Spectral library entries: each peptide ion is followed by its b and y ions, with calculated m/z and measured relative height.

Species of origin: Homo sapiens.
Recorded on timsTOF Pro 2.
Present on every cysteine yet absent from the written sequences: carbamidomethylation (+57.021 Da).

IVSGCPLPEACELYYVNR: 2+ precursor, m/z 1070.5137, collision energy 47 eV
[357.2133,273] b4
[388.2303,479] y3
[517.2439,1000] b5
[551.2936,727] y4
[614.2966,673] b6
[714.3569,467] y5
[727.3807,576] b7
[827.4410,515] y6
[953.4761,545] b9
[956.4836,303] y7
[1024.5132,121] b10
[1187.5514,327] y9
[1313.5864,218] b12
[1413.6467,600] y11
[1589.7339,67] b14
[1623.7836,61] y13

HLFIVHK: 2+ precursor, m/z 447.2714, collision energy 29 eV
[398.2187,792] b3
[496.3242,1000] y4
[511.3027,525] b4
[610.3712,713] b5
[643.3926,505] y5
[756.4767,762] y6

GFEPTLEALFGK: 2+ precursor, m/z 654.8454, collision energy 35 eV
[334.1397,1000] b3
[351.2027,852] y3
[464.2867,696] y4
[535.3239,722] y5
[664.3665,391] y6
[777.4505,583] y7
[845.4040,435] b8
[878.4982,496] y8
[975.5510,687] y9
[1104.5935,852] y10

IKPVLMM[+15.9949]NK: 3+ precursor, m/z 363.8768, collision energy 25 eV
[261.1557,874] y2
[408.1911,1000] y3
[438.3075,81] b4
[539.2316,838] y4
[551.3915,604] b5
[652.3157,694] y5
[848.4368,559] y7

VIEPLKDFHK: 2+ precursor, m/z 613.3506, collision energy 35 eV
[431.2401,78] y3
[674.3621,539] y5
[680.4341,78] b6
[787.4461,783] y6
[795.4611,330] b7
[884.4988,478] y7
[1013.5414,1000] y8

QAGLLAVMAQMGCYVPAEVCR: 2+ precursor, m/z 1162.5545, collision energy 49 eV
[257.1244,859] b3
[370.2085,678] b4
[434.2180,694] y3
[483.2926,686] b5
[554.3297,669] b6
[563.2606,587] y4
[653.3981,1000] b7
[731.3505,620] y6
[784.4386,802] b8
[830.4189,248] y7
[855.4757,570] b9
[983.5342,372] b10
[993.4822,438] y8
[1114.5747,322] b11
[1153.5128,471] y9
[1210.5343,190] y10
[1469.6334,380] y12
[1540.6705,488] y13

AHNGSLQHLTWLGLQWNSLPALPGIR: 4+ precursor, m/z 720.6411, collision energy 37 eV
[362.2292,984] y7++
[623.3098,1000] b11++
[626.3984,562] y6
[708.3423,438] b7
[723.4512,516] y7
[921.9736,584] b16++
[958.4854,738] b9